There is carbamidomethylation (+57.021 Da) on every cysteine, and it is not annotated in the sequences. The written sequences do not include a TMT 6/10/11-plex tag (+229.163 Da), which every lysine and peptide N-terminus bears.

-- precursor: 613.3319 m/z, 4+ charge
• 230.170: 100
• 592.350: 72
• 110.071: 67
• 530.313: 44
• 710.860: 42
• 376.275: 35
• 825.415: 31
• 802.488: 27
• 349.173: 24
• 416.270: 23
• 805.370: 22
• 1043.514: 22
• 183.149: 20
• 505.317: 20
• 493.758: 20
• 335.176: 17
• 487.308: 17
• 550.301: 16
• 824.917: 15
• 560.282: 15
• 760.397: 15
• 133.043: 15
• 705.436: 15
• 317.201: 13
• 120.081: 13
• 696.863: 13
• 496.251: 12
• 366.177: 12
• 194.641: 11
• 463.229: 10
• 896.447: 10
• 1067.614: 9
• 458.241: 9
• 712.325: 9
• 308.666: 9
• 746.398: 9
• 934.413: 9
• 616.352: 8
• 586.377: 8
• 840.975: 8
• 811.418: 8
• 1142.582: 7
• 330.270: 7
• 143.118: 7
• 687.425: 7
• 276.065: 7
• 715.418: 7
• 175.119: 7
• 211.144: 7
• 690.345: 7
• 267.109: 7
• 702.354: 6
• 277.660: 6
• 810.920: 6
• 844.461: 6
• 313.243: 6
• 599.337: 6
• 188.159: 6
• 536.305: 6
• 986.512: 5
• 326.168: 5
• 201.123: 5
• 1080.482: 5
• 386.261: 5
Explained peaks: 376.275 -> y1 +K, 505.317 -> y2 +E, 592.350 -> y3 +S, 705.436 -> y4 +L, 802.488 -> y5 +P, 317.201 -> b1 +S, 416.270 -> b2 +V, 530.313 -> b3 +N, 690.345 -> b4 +C, 805.370 -> b5 +D, 934.413 -> b6 +E, 710.860 -> b8++ +EK, 760.397 -> b9++ +V, 824.917 -> b10++ +E, 487.308 -> y2-H2O, 687.425 -> y4-H2O, 702.354 -> b8-NH3++, 326.168 -> int. VEP, 586.377 -> int. EKV, 616.352 -> int. EEK, 715.418 -> int. EEKV, 133.043 -> imm(C(cam)), 230.170 -> cleaved tag
Likeliest peptide: SVNCDEEKVEPLSEK 0.99
Formula: C96[13C]12H179N22[15N]3O36S | Mass error: +0.2 ppm | Share of listed intensity explained: 52% | Neutral mass: 2449.298 Da

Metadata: The sample derives from Drosophila melanogaster. Sample conditions: material: embryos; time: 18-24 h after egg laying; extract: anti-HA immunoprecipitation; mixed conditions: BRWD3-HA IP and Oregon-R control IP, 3 replicates each. Digested with trypsin. Acquired on Orbitrap Fusion with HCD.